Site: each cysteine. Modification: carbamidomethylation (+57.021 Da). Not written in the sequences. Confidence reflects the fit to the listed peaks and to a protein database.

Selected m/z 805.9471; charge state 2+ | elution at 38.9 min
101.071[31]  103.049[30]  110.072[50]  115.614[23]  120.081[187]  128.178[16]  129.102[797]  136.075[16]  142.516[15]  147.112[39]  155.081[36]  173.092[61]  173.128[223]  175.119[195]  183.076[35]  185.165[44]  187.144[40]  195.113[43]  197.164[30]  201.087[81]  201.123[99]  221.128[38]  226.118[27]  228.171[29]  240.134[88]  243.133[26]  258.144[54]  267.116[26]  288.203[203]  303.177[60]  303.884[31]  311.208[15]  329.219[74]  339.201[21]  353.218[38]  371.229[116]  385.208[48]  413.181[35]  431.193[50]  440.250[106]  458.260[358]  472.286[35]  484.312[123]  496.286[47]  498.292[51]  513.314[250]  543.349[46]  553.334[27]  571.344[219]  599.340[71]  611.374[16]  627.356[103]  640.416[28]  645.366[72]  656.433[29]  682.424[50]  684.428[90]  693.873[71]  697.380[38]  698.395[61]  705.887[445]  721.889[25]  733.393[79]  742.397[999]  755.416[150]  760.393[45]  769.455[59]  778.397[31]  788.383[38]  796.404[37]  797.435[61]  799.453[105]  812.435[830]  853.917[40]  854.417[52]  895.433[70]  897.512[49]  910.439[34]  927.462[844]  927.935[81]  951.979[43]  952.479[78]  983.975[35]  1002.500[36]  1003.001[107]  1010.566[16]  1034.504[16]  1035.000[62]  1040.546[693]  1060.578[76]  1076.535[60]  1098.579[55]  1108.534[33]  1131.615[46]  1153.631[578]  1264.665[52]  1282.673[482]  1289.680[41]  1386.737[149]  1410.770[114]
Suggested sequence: TVKELLDGGANPLQR [0.99]
PTMs: none; Molecular formula: C69H119N21O23; Precursor error: +0.5 ppm; Explained intensity: 59%; Species: Homo sapiens
What each peak is: Imm-Q 101.071; a2 173.128; y1 175.119; b2 201.123; internal-VK 228.171; internal-KE-H2O 240.134; internal-EL 243.133; internal-KE 258.144; y2 303.177; b3-H2O 311.208; b3 329.219; internal-PLQ 339.201; internal-KEL-H2O 353.218; internal-KEL 371.229; b4-H2O 440.250; b4 458.260; internal-KELL 484.312; y4-NH3 496.286; y4 513.314; a5 543.349; b5-H2O 553.334; b5 571.344; y5 627.356; a6 656.433; b6 684.428; y13-NH3++ 697.380; y6 698.395; y13++ 705.887; y7 755.416; precursor-NH3++ 797.435; b7 799.453; y8 812.435; y9-NH3 910.439; y9 927.462; y10 1040.546; b11 1098.579; y11 1153.631; y12-H2O 1264.665; y12 1282.673; y13 1410.770

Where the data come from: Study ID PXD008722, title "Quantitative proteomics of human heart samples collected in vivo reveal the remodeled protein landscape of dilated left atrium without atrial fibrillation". The sample comes from Homo sapiens. Conditions of this sample: material: right atrium biopsy; clinical group: mitral valve regurgitation; fraction: 10. Peptides were produced with trypsin as the protease. Recorded with HCD fragmentation (instrument: Q Exactive).